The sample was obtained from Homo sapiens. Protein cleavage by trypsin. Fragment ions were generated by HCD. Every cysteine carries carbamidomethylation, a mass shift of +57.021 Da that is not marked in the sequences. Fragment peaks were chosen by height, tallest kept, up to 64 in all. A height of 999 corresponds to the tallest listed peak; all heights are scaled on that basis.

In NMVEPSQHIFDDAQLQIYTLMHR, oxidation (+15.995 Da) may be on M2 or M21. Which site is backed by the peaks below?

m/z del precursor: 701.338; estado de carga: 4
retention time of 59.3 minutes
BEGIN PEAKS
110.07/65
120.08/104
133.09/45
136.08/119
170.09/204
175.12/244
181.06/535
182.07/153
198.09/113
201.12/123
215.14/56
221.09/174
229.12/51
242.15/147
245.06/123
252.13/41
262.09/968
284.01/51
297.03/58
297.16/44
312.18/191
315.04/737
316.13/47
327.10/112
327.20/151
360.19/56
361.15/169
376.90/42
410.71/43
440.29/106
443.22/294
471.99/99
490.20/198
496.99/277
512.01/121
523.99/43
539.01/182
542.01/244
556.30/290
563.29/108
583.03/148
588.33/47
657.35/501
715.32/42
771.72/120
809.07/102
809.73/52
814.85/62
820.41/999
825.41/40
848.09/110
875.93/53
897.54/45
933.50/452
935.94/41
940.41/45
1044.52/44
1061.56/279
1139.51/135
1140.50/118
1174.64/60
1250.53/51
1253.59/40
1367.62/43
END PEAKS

The modification is on M2: NM[Oxidation]VEPSQHIFDDAQLQIYTLMHR. A fit to b2 at 262.09, y5 at 657.35 and y6 at 820.41 is obtained with M2 and not with M21.

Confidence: 99%
Fragment ions:
ion	m/z
y6	820.41
b2	262.09
y5	657.35
y7	933.50
y3	443.22
y4	556.30
y8	1061.56
y1	175.12
b4	490.20
y2	312.18
b3	361.15
internal QL	242.15
internal VE-CO	201.12
b2-NH3	245.06
y19^3+	771.72
Y immonium	136.08
b2-CH4SO	198.09
internal PSQHI	563.29
F immonium	120.08
H immonium	110.07
b14^2+	814.85
y9	1174.64
internal TL	215.14
y14^2+	875.93
internal VE	229.12
b3-CH4SO	297.16
y8-NH3	1044.52
y6^2+	410.71